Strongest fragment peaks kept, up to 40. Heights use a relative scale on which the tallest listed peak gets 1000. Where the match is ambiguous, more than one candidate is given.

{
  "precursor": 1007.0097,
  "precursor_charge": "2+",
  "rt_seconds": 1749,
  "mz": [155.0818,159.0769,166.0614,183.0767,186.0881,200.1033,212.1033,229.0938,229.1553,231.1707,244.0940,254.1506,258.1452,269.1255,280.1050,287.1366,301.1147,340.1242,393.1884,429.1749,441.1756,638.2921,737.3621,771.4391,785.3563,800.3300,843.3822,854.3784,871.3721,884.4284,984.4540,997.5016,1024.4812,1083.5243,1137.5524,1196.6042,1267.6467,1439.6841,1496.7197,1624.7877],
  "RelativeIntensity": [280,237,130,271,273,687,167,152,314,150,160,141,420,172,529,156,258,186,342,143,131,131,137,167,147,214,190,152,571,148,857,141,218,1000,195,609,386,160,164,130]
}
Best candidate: AQFSGGDHALVIAGDGQTGVL
Confidence: fairly confident, 95%
Molecular formula: C87H137N25O30
Monoisotopic mass: 2011.9963 Da
Bonds covered: 11 of 20
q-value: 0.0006
Protein match: Large ribosomal subunit protein uL4 (rplD, A0A0K2G9L7)
Residues: 144-164
Residues whose order the peaks leave open: A1-Q2, F3-H8, G14-D15, T18-G19, V20-L21
Labelled peaks: 159.0769 internal-TG; 183.0767 b2-NH3; 186.0881 internal-GQ; 200.1033 b2; 231.1707 y2; 244.0940 internal-AGD; 258.1452 internal-TGV; 269.1255 internal-GQT-H2O; 287.1366 internal-GQT; 301.1147 internal-DGQ; 800.3300 b8; 871.3721 b9; 984.4540 b10; 1083.5243 b11; 1196.6042 b12; 1267.6467 b13; 1439.6841 b15; 1496.7197 b16; 1624.7877 b17

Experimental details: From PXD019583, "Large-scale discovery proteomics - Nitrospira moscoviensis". Sample source (organism): Nitrospira moscoviensis. Sample conditions: strain: M-1; genome: NZ_CP011801.1; material: cells; medium: NOB mineral salts medium with nitrite; setting: membrane bioreactor, steady state; extract: membrane protein fraction (DDM solubilised). Digest: chymotrypsin. Which instrument? Q Exactive.